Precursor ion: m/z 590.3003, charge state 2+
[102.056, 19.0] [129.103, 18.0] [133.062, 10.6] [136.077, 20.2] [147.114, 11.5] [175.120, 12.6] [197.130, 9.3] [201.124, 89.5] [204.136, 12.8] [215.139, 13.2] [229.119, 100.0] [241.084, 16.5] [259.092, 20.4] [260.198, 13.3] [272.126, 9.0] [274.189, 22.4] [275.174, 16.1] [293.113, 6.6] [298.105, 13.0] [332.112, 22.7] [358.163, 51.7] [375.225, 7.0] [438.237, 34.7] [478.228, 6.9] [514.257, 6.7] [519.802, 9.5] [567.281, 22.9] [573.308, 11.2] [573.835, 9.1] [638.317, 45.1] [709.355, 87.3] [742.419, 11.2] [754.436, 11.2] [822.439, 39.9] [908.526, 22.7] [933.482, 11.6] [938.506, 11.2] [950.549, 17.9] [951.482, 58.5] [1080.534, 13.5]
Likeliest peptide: VEEIAAEYAGK - 0.99
Modifications: none; Elemental formula: C52H82N12O19; Matched intensity: 73%; Bond coverage: 10 of 10; From protein: Thioredoxin (SAMN02745219_02295, A0A1M6IDZ2); Position in protein: 63-73; Precursor neutral mass: 1178.586 Da; Residues whose order the peaks leave open: none
Assignments:
[102.056, 19.0] [imm E] [129.103, 18.0] [y1-H2O] [133.062, 10.6] [?] [136.077, 20.2] [imm Y] [147.114, 11.5] [y1] [175.120, 12.6] [?] [197.130, 9.3] [?] [201.124, 89.5] [a2] [204.136, 12.8] [y2] [215.139, 13.2] [?] [229.119, 100.0] [b2] [241.084, 16.5] [int EE-H2O] [259.092, 20.4] [int EE] [260.198, 13.3] [?] [272.126, 9.0] [int AAE] [274.189, 22.4] [?] [275.174, 16.1] [y3] [293.113, 6.6] [int EY] [298.105, 13.0] [?] [332.112, 22.7] [?] [358.163, 51.7] [b3] [375.225, 7.0] [?] [438.237, 34.7] [y4] [478.228, 6.9] [?] [514.257, 6.7] [?] [519.802, 9.5] [?] [567.281, 22.9] [y5] [573.308, 11.2] [?] [573.835, 9.1] [?] [638.317, 45.1] [y6] [709.355, 87.3] [y7] [742.419, 11.2] [?] [754.436, 11.2] [?] [822.439, 39.9] [y8] [908.526, 22.7] [?] [933.482, 11.6] [?] [938.506, 11.2] [?] [950.549, 17.9] [?] [951.482, 58.5] [y9] [1080.534, 13.5] [y10]

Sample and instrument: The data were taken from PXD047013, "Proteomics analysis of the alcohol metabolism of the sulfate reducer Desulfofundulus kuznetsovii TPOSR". The sample comes from Desulfofundulus sp. TPOSR. Sample details: strain: TPOSR (DSM 110707); genome: GCF_011393055.1; material: cells; treatment: methanol (20 mM) as electron donor; time: mid-exponential phase. Digestion of the proteins employed trypsin. MS instrument: Orbitrap Exploris 480 | fragmentation: HCD.